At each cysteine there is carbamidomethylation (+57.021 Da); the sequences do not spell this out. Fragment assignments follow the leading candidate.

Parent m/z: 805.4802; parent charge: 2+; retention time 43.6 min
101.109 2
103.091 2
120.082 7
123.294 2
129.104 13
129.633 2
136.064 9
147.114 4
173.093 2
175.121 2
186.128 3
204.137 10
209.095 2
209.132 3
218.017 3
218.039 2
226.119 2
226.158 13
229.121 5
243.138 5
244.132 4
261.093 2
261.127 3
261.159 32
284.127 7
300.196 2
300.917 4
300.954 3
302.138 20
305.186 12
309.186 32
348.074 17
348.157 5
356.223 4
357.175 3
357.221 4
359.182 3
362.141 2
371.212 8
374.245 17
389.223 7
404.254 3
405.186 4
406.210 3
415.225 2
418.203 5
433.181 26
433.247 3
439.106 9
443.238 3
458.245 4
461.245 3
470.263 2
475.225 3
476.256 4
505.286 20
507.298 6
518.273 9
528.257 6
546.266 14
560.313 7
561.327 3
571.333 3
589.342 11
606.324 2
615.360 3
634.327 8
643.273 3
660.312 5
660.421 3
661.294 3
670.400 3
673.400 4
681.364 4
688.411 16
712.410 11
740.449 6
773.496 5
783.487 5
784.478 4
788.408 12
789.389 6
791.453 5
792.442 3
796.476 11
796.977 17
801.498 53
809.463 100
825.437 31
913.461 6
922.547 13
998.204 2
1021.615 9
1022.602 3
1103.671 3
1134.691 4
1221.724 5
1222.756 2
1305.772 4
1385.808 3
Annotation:
y1 147.114
y2 204.137
y3 305.186
y4 404.254
y6 615.360
y7 712.410
y8 809.463
y9 922.547
y10 1021.615
y11 1134.691
y12 1221.724
b2 226.158
b3 389.223
b4 476.256
b5 589.342
b6 688.411
b7 801.498
b12 1305.772
y1-H2O 129.104
y2-H2O 186.128
y8-H2O 791.453
y8-NH3 792.442
b2-NH3 209.132
b3-H2O 371.212
b4-H2O 458.245
b5-H2O 571.333
b6-H2O 670.400
b7-H2O 783.487
b7-NH3 784.478
a1 101.109
a7 773.496
precursor-H2O^2 796.476
SIV internal 300.196
PYS internal 348.157
PPPN internal 406.210
PYSI internal 461.245
PPPNV internal 505.286
PYSIV internal 560.313
PYSIVI internal 673.400
precursor-H2O^2 isotope 796.977
Candidate peptides:
1. KPYSIVIPPPNVTGK, very strong
PTMs: none
Precursor mass error: +13.6 ppm
Explained intensity: 51%
Protein: Valine--tRNA ligase (valS, A0AAW8RCY7)
Neutral mass: 1608.946 Da
Order not fixed by the main ion series: K1-P2, P10-N11

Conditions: Conditions of this sample: material: bacterial cells; medium: meat simulation medium; time: exponential growth phase. Cleavage enzyme: trypsin. Peptides were fragmented with HCD and the spectra were recorded on Q Exactive HF-X.